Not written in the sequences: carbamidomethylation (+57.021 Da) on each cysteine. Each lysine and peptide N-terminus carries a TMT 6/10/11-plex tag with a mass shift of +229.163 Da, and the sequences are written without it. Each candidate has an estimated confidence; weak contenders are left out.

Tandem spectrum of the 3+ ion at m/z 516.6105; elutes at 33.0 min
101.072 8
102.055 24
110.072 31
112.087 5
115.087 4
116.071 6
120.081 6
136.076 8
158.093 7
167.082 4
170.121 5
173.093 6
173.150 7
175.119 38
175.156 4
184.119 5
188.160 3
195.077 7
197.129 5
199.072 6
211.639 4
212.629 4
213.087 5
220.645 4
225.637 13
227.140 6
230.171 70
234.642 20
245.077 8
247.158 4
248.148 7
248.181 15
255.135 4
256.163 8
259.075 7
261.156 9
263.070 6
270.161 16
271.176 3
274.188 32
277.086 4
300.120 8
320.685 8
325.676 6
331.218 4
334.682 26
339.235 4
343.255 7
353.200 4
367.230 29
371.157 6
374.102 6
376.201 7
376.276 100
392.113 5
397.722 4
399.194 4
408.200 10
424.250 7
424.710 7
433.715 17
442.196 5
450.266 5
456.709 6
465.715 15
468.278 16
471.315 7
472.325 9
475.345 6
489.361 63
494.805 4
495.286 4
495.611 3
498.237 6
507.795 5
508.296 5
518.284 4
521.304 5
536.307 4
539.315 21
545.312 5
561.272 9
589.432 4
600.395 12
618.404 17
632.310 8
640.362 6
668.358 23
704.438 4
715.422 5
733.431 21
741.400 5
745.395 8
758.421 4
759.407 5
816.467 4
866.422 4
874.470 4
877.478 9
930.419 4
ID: HTAEM(ox)DELK (confidence 99%)
PTMs: oxidation on M5 | Explained intensity: 60% | Cleavages seen: 8 of 8
Matched peaks:
102.055,imm E
110.072,imm H
173.093,internal-TA
184.119,b1(2+)
225.637,b2-18(2+)
230.171,cleaved tag
234.642,b2(2+)
245.077,internal-DE
259.075,internal-EM(ox)-18
261.156,b3-18(2+)
263.070,internal-M(ox)D
270.161,b3(2+)
277.086,internal-EM(ox)
325.676,b4-18(2+)
334.682,b4(2+)
339.235,a1
367.230,b1
374.102,internal-EM(ox)D-18
376.276,y1
392.113,internal-EM(ox)D
399.194,b5-18(2+)
408.200,b5(2+)
450.266,b2-18
456.709,b6-18(2+)
465.715,b6(2+)
468.278,b2
489.361,y2
521.304,b3-18
539.315,b3
600.395,y3-18
618.404,y3
640.362,a4
668.358,b4
715.422,y4-18
733.431,y4
816.467,y5-64
866.422,b6-64
930.419,b6

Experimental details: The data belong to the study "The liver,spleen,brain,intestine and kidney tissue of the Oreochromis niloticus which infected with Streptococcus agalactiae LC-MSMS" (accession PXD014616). This sample is of Oreochromis niloticus niloticus origin. Recorded for this sample: fraction: 5. The digesting enzyme was trypsin. Mass spectrometer Q Exactive, fragmentation HCD.